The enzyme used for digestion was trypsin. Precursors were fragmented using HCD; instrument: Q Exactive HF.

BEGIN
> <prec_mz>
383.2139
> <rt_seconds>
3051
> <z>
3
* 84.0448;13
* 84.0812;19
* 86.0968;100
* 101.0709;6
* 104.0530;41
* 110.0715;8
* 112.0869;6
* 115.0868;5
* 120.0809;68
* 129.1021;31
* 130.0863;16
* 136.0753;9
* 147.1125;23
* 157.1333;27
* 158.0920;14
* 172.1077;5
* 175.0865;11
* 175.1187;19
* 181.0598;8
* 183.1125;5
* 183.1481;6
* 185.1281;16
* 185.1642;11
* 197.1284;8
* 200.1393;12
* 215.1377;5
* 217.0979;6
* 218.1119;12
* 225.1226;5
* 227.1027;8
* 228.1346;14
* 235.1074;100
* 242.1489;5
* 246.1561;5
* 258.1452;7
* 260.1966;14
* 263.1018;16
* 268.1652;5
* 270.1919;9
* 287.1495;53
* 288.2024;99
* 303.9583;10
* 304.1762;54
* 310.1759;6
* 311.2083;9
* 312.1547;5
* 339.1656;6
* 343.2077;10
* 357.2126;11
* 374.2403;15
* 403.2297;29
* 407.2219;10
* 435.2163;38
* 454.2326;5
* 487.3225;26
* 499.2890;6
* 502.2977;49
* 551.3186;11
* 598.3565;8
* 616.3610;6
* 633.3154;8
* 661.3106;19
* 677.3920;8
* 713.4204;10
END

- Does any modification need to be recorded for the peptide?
  The answer is no.

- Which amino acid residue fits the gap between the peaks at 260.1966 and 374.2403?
  The spacing comes out at 114.0437. That corresponds to asparagine (N), residue mass 114.0429.

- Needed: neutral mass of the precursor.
  Subtract 1.00728 from the m/z and multiply the result by 3: 1146.620 Da.

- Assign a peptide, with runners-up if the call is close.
  FRMPEINIK [secure, 99%]

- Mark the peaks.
  immonium L/I = 86.0968, immonium F = 120.0809, b2 = 304.1762, b2-NH3 = 287.1495, immonium M = 104.0530, b3 = 435.2163, y1-H2O = 129.1021, y4 = 487.3225, y1 = 147.1125, immonium K-NH3 = 84.0812, b5 = 661.3106, y1-NH3 = 130.0863, y3 = 374.2403, y2 = 260.1966, int. IN = 228.1346, immonium E-H2O = 84.0448, b3(2+) = 218.1119, int. IN-CO = 200.1393, y6(2+) = 357.2126, y6 = 713.4204, a3 = 407.2219, int. PE = 227.1027, y5-H2O = 598.3565, a5 = 633.3154, y5 = 616.3610, immonium R-NH3 = 112.0869

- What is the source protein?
  AHNAK nucleoprotein (Ahnak, E9Q616), residues 4615 to 4623.

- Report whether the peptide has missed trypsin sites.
  Uncut after R2; total 1.

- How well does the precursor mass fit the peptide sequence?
  The calculated value is m/z 383.2146, and the resulting error is -1.8 ppm.